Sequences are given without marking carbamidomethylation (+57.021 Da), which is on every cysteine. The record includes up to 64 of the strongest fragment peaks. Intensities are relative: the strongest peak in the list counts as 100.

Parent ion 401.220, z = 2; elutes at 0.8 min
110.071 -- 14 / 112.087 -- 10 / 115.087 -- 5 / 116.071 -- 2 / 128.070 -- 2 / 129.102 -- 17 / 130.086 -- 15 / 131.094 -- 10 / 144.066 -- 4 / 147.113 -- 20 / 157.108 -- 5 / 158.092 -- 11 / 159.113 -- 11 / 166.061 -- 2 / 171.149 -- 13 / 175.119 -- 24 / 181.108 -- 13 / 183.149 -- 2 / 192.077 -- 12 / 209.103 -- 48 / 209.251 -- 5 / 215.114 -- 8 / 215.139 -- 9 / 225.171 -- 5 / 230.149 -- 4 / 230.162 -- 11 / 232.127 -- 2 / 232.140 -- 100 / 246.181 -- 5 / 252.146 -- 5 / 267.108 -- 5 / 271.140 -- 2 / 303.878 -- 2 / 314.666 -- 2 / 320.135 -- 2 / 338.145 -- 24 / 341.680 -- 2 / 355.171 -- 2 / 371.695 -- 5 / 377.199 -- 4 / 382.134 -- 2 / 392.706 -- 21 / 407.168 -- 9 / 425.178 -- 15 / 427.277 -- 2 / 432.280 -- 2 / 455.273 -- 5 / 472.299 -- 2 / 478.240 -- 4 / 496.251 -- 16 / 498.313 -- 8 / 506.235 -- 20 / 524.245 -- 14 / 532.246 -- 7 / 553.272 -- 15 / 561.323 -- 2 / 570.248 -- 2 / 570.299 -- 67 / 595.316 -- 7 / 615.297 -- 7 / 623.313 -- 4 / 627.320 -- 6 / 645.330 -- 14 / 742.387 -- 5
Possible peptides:
* RLNADGR (near certain)
Chemical formula: C31H56N14O11 | Theoretical neutral mass: 800.4253 Da | Cleavages seen: 5 of 6 | Protein: DnaJ homolog subfamily B member 4 (DNAJB4, Q9UDY4) | Location: 185-191 | Measured neutral mass: 800.425 Da | Residues the ladder does not order: N3-A4
Interpreted peaks: y1 175.119; y2 232.140; y5 532.246; y6 645.330; b4 455.273; b5 570.299; b6 627.320; y1-H2O 157.108; y1-NH3 158.092; y2-NH3 215.114; b5-NH3 553.272; a4 427.277; parent-NH3++ 392.706; R-NH3 immonium 112.087

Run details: Organism: Homo sapiens. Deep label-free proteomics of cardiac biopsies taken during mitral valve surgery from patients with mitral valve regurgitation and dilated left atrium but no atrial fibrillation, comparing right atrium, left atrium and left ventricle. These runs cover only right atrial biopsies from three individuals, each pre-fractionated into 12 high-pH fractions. Experimental condition: material: right atrium biopsy; clinical group: mitral valve regurgitation; fraction: 7. Protein cleavage by trypsin. Recorded with HCD fragmentation (instrument: Q Exactive).